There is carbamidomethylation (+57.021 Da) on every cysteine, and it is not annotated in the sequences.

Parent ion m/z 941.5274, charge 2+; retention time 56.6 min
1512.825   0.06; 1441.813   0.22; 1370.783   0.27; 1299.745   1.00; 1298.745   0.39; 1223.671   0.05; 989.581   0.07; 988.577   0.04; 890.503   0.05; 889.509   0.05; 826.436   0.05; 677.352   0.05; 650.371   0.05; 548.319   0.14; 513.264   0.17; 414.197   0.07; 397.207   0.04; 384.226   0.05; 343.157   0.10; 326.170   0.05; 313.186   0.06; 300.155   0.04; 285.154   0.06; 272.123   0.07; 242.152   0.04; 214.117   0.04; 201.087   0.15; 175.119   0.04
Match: EAVAAAAPNVVLVEPYLR (near certain, 99%)
PTMs: none; Molecular formula: C86H140N22O25; Calculated monoisotopic mass: 1881.0360 Da; Cleavages seen: 8 of 17; Source protein: Transketolase (RAM_03330, A0A9R0NR95); Location: 228-245; Measured neutral mass: 1881.040 Da
Peak assignments: 175.119 = y1, 201.087 = b2, 214.117 = int. AAA, 285.154 = int. AAAA, 300.155 = b3, 313.186 = int. NVV, 326.170 = int. VEP, 513.264 = b6, 548.319 = y4, 889.509 = y7, 988.577 = y8, 1298.745 = y11

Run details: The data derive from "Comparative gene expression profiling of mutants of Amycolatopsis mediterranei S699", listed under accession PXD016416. The biological material was derived from Amycolatopsis mediterranei S699. Conditions of this sample: material: cells. The proteins had been digested by trypsin. Which instrument? Q Exactive.